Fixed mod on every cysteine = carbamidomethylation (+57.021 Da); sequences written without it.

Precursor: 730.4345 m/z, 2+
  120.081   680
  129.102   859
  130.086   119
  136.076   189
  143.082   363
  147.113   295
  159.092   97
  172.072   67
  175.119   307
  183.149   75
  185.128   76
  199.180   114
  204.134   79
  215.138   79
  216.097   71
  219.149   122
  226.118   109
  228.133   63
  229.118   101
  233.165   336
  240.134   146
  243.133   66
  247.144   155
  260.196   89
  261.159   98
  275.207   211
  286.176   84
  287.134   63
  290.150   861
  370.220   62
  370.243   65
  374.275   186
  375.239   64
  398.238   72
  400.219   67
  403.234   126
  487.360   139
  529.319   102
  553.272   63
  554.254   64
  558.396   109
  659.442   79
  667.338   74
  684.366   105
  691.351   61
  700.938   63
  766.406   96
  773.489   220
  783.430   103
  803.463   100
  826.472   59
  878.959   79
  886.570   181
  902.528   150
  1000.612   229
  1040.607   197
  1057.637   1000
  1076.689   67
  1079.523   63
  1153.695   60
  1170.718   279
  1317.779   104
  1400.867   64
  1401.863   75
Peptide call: [Carbamyl]-VFIGNLNTAIVKK
Est. probability: 50%
Runners-up: [Carbamyl]-VFIGNLNTALVKK [50%]
I/L variants: identical fragment masses.
Measured neutral mass: 1458.854 Da
Peak annotations for the leading candidate:
120.081  imm. F
129.102  y1-H2O
130.086  y1-NH3
143.082  b1
147.113  y1
172.072  internal-GN
185.128  internal-AI
216.097  internal-NT
228.133  internal-NL
233.165  internal-FI-CO
261.159  internal-FI
275.207  y2
286.176  internal-TAI
287.134  internal-NTA
290.150  b2
374.275  y3
375.239  a3
398.238  internal-IGNL
400.219  internal-LNTA
403.234  b3
487.360  y4
529.319  y10++
558.396  y5
659.442  y6
773.489  y7
886.570  y8
1000.612  y9
1040.607  y10-NH3
1057.637  y10
1153.695  y11-NH3
1170.718  y11
1317.779  y12

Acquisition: Organism: Homo sapiens. Conditions of this sample: clinical group: histologically normal; time: adult; material: natural killer cells; extract: basic reversed-phase peptide fractionation; method: basic reversed-phase fractionation, LTQ Orbitrap Elite; fraction: 10. Proteins were proteolysed with trypsin. Acquired with HCD fragmentation.